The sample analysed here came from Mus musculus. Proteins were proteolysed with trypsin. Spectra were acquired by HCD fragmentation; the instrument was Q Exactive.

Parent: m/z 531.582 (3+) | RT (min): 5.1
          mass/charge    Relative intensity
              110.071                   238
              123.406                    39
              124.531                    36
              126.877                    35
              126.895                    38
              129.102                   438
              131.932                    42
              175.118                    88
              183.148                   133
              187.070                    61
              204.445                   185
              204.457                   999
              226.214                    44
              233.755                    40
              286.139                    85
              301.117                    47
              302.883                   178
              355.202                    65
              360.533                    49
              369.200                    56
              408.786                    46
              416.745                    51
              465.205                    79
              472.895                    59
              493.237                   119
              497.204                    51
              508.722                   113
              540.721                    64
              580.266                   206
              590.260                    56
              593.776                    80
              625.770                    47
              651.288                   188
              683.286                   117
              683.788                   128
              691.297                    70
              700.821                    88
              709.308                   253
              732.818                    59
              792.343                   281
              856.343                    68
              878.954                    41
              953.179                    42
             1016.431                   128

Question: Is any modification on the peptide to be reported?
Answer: Yes (oxidation on M8).

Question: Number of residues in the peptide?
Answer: The peptide has 15 residues.

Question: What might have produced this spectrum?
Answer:
  KVDAVSHM[Oxidation]ESSGSSR 99%

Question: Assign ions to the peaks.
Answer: 110.07 -> immonium H; 175.12 -> y1; 286.14 -> int(VDA); 369.20 -> b7^2+; 465.21 -> y9-CH4SO^2+; 493.24 -> y5; 497.20 -> y9^2+; 508.72 -> y10-CH4SO^2+; 540.72 -> y10^2+; 580.27 -> y6; 590.26 -> y11^2+; 593.78 -> y12-CH4SO^2+; 625.77 -> y12^2+; 651.29 -> y13-CH4SO^2+; 683.29 -> y13^2+; 683.79 -> y13^2+ isotope; 691.30 -> y7-H2O; 700.82 -> y14-CH4SO^2+; 709.31 -> y7; 732.82 -> y14^2+; 792.34 -> y8-CH4SO; 856.34 -> y8; 1016.43 -> y10-CH4SO

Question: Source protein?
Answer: Nascent polypeptide-associated complex subunit alpha, muscle-specific form (Naca, P70670), residues 665 to 679.

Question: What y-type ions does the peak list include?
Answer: y1, y5, y6, y7, y8, y9, y10, y11, y12, y13 and y14.